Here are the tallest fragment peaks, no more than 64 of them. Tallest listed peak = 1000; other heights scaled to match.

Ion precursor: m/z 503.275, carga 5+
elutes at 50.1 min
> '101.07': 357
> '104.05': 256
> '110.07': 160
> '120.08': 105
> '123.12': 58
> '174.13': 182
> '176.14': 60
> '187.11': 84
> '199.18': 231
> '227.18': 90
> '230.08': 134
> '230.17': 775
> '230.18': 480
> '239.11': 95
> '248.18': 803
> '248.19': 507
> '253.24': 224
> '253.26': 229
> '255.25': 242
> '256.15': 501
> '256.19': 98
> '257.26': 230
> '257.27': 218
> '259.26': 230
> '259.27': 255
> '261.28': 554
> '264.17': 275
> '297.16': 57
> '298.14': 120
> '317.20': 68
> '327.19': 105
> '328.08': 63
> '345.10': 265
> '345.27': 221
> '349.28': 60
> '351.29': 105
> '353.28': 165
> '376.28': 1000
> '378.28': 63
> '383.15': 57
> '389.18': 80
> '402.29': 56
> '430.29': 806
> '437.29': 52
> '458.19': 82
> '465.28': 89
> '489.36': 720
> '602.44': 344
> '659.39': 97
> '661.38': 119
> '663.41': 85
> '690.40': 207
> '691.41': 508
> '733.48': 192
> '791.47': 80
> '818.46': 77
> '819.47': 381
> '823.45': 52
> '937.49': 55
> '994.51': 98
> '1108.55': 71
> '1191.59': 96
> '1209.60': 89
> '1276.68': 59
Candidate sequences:
1. IITHPNFNGNTLDNDIMLIK(+229.16) 99%
Formula: C109[13C]4H183N28[15N]O33S
Calculated mass: 2511.3358 Da
Intensity explained: 34%
Order not shown by the fragments: T3-H4, P5-F7, L12-I16
Fragment annotation:
mz,ion
376.28,y1
489.36,y2
602.44,y3
733.48,y4
227.18,b2
465.28,b4
823.45,b7
937.49,b8
994.51,b9
1108.55,b10
1209.60,b11
1191.59,b11-H2O
199.18,a2
437.29,a4
345.10,int. DND
458.19,int. LDND
104.05,imm(M)
110.07,imm(H)
120.08,imm(F)
230.17,cleaved tag

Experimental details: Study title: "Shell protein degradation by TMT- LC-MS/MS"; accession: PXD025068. The sample was prepared from Spondylus gaederopus. Experimental condition: material: shell powder; extract: intracrystalline proteins, acid-soluble and acid-insoluble matrix combined; treatment: artificial ageing by heating at 110 °C; tmt channels: heating times 0, 1, 2, 4, 8, 16, 24, 48, 96, 240 h plus blank. Protein cleavage by trypsin. Instrument | Q Exactive HF.